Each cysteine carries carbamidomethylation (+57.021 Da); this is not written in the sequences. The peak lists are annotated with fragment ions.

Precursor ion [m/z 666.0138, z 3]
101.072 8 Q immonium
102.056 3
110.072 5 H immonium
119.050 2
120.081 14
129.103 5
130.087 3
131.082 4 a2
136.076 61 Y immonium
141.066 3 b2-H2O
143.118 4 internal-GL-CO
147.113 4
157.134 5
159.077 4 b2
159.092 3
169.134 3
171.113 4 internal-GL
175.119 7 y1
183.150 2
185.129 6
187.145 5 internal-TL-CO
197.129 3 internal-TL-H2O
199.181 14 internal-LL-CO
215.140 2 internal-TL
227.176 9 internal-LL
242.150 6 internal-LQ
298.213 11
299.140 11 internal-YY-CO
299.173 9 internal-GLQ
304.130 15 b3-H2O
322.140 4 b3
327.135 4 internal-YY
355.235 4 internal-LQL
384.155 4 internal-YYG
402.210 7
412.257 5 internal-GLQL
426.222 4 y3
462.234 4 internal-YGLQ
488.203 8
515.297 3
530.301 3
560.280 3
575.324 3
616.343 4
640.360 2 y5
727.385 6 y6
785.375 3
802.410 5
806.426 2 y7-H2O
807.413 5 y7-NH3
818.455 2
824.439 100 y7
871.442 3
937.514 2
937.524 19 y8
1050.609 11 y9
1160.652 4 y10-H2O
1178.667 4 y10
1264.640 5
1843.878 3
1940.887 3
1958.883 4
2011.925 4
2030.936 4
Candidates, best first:
1) GTYYYGLQLLPSTLHNR | 99%
Modifications: none
Mass error: -0.9 ppm
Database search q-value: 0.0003
Protein match: ADP/ATP translocase (Tb07.5F10.810, Q57UM4)
Residues: 230-246
Taxon: Trypanosoma brucei
Order taken from the database: G1-T2, Y4-L7, T13-L14, H15-N16

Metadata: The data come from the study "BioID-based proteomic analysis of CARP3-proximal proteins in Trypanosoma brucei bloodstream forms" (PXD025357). Organism of origin: Trypanosoma brucei. Sample details: material: cells; time: bloodstream form. Digestion enzyme: trypsin. Acquired on Q Exactive. The peak lists were processed by MaxQuant, which moves fragments of known charge to their 1+ m/z.